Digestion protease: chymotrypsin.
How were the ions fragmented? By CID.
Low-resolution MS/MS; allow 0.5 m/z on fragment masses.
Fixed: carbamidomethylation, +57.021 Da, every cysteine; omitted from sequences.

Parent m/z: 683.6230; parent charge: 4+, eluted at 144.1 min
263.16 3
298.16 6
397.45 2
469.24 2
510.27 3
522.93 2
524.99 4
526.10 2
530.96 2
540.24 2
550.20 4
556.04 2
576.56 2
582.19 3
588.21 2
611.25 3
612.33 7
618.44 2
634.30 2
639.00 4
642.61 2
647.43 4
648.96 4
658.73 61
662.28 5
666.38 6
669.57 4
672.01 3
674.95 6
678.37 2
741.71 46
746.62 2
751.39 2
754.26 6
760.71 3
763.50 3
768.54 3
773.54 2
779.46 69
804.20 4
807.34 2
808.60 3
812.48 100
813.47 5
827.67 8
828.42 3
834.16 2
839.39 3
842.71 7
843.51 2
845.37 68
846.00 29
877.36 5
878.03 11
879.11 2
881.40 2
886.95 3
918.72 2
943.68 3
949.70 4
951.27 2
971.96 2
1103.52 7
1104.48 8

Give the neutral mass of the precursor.
Applying (m/z − 1.00728) × 4 yields 2730.463 Da.

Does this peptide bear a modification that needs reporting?
Nope.

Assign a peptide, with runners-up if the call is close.
TPVVLPRSLDFTELDVAAEKIDRF
Assignment confidence: 99%

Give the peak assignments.
812.48 = y21 3+, 779.46 = y20 3+, 845.37 = y22 3+, 741.71 = y19 3+, 827.67 = y14 2+, 298.16 = b3, 550.20 = y4, 510.27 = b5, 763.50 = b7, 678.37 = y5, 807.34 = y6

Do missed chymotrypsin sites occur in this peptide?
missed=3; after L9, F11 and L14.

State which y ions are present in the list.
y4, y5, y6, y14, y19, y20, y21 and y22.

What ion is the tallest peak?
The peak at m/z 812.48 is y21 3+: the last 21 residues (VLPRSLDFTELDVAAEKIDRF), charge 3+.

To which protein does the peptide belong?
Angiotensinogen (AGT, P01019), residues 222 to 245.